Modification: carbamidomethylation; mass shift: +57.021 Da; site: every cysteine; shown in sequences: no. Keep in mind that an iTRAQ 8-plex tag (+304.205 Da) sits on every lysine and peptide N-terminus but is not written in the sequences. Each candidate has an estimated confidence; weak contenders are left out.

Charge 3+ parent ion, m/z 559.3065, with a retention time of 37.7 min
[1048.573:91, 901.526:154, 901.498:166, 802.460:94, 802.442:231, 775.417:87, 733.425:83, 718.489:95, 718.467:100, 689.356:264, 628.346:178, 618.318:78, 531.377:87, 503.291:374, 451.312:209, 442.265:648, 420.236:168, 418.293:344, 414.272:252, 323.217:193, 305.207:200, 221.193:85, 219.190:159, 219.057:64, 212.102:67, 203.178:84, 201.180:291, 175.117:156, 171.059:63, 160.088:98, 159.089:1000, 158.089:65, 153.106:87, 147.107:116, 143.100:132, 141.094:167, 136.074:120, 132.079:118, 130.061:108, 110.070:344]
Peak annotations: 175.117 [y(1)], 503.291 [y(4)], 618.318 [y(5)], 689.356 [y(6)], 802.442 [y(7)], 901.498 [y(8)], 1048.573 [y(9)], 442.265 [b(1)], 628.346 [b(2)], 775.417 [b(3)], 158.089 [y(1)-NH3], 414.272 [a(1)], 110.070 [imm H], 159.089 [imm W]
Match: HWFVLADQSLR
Match probability: 99%
Calculated mass: 1674.9149 Da
Explained intensity: 53%
Cleavages seen: 8 of 10
Measured neutral mass: 1674.898 Da

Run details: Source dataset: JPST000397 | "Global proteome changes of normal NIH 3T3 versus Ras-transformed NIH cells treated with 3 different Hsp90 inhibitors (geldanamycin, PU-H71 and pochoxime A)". The origin of the sample is Mus musculus. Sample conditions: material: cultured fibroblast cells; time: 24 h treatment; medium: DMEM with 10% fetal bovine serum; mixed in run: normal NIH-3T3 and Ras-transformed NIH-3T3 cells treated with vehicle (DMSO), geldanamycin, PU-H71 or pochoxime A. Digestion protease: trypsin. MS instrument: TripleTOF 5600.